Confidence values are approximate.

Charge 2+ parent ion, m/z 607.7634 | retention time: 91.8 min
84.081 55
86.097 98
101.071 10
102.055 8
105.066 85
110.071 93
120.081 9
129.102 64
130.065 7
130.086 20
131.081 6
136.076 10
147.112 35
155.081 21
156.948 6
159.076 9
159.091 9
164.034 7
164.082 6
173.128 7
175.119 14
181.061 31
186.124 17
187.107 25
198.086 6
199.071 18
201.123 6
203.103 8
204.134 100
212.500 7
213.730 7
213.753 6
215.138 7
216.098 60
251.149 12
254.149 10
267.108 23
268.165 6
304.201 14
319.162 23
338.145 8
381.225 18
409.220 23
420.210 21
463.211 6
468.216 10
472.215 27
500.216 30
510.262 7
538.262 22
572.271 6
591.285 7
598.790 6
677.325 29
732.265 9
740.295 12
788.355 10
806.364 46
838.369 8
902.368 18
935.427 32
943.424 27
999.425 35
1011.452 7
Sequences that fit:
#1 SQPGLC(cm)NM(ox)YK, 90%
Modifications: carboxymethylation on C6 and oxidation on M8; Theoretical neutral mass: 1213.5107 Da; Precursor mass error: +1.2 ppm; Intensity explained: 39%; Backbone bonds with an ion: 4 of 9; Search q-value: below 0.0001; Source protein: Myelin basic protein (MBP, A0A5F4WE24)
Labelled peaks: 84.081 immonium K-NH3, 86.097 immonium L/I, 101.071 immonium Q, 129.102 y1-H2O, 130.086 y1-NH3, 136.076 immonium Y, 147.112 y1, 198.086 b2-H2O, 199.071 b2-NH3, 216.098 b2, 268.165 int. PGL, 468.216 y8-CH4SO(2+), 500.216 y8(2+), 732.265 y5, 740.295 b7-H2O, 838.369 y7-CH4SO, 902.368 y7, 935.427 y8-CH4SO, 999.425 y8

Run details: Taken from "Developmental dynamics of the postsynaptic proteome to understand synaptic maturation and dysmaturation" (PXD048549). Organisms in this study: Callithrix jacchus and Mus musculus. Conditions of this sample: health: normal; time: adult; extract: postsynaptic density fraction. Digested with trypsin. Fragmentation was carried out by HCD, with Q Exactive HF-X as the instrument.